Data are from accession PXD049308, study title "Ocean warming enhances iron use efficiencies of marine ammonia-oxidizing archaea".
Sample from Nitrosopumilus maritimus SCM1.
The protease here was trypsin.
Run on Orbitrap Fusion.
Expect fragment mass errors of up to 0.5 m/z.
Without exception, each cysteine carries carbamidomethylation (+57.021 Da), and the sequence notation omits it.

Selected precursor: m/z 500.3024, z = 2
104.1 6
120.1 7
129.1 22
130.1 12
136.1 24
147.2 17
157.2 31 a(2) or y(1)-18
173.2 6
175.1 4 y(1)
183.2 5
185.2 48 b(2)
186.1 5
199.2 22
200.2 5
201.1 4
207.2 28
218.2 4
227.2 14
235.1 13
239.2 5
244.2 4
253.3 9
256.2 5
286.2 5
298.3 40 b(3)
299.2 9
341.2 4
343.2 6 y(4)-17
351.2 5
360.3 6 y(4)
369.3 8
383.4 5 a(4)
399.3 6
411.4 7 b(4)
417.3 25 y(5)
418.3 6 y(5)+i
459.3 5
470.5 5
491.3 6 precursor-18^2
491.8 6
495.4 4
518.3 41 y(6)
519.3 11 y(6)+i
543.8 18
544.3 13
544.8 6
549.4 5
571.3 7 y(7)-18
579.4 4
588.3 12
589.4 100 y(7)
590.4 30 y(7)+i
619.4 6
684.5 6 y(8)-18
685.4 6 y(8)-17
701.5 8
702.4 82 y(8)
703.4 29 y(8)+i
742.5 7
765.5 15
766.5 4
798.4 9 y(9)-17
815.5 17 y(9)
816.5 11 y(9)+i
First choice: ALIIATGGAGR (confidence 0.99)
Formula: C43H78N14O13 | Calculated monoisotopic mass: 998.5873 Da | Matched intensity: 59% | Source protein: succinate dehydrogenase (Nmar_0258, A9A326) | Residues: 191-201 | Taxon: Nitrosopumilus maritimus | Stretches of unproven order: A1-L2, G8-G10